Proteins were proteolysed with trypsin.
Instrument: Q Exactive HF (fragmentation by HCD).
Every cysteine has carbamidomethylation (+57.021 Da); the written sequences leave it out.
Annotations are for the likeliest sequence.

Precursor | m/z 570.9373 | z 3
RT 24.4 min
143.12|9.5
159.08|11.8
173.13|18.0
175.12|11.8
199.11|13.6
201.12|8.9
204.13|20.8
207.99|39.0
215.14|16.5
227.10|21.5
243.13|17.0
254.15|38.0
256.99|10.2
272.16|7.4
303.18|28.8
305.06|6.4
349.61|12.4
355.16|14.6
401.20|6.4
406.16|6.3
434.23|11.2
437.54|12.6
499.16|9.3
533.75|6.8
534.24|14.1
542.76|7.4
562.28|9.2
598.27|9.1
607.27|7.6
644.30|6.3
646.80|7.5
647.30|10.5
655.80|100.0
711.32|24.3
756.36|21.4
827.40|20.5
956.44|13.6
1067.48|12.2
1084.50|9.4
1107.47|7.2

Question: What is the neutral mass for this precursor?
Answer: 1709.790 Da. Working: subtract the proton mass 1.00728 from the m/z, then multiply by 3.

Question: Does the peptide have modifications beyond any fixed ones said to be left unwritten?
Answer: No modifications to list.

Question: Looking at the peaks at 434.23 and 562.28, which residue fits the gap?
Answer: The gap comes to 128.05. The residue that fits is glutamine (Q), residue mass 128.06.

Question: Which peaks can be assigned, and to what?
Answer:
mz,ion
204.13,y2 +GK
434.23,y4 +TE
562.28,y5 +Q
756.36,y7 +GH
827.40,y8 +A
956.44,y9 +E
1084.50,y10 +Q
542.76,y10++
607.27,y11++ +E
655.80,y12++ +P
159.08,b2 +AS
272.16,b3 +L
401.20,b4 +E
1067.48,y10-NH3
533.75,y10-H2O++
534.24,y10-NH3++
598.27,y11-H2O++
646.80,y12-H2O++
647.30,y12-NH3++
711.32,y13-H2O++
254.15,b3-H2O
173.13,int SL-CO
199.11,int EP-CO
201.12,int SL
215.14,int LE-CO
227.10,int EP
243.13,int LE
355.16,int PEQ

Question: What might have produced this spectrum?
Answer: ASLEPEQEAGHQTEGK, 0.99

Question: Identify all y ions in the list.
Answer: y2, y4, y5, y7, y8, y9, y10, y11 and y12.

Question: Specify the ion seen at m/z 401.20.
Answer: m/z 401.20: b4, the first 4 residues (ASLE), charge 1+.